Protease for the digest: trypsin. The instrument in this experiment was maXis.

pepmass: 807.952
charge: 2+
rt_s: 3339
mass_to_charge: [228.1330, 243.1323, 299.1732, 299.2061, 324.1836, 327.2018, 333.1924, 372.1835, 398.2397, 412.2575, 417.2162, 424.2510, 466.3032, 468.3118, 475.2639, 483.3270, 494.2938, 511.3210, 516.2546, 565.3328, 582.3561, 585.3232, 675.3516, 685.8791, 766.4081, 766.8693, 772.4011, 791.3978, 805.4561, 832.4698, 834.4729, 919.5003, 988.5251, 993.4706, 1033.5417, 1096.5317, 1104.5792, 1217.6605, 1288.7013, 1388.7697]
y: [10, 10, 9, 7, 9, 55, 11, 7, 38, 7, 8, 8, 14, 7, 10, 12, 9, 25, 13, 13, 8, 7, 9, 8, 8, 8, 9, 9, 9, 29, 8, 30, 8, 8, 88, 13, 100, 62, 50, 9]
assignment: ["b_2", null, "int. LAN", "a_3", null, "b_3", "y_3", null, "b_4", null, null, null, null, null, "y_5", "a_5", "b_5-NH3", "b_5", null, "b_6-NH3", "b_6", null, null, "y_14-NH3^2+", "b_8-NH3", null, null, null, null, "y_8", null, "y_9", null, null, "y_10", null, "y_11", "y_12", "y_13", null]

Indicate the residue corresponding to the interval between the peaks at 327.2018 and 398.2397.
Between the peaks lies a gap of 71.0379, matching alanine (A), for which the residue mass is 71.0371.

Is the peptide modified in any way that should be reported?
No modification to report.

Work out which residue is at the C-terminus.
Arginine, symbol R.

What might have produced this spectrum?
NLVALANSPIFAAGTR
Confidence in the match: 99%

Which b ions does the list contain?
b2, b3, b4, b5 and b6.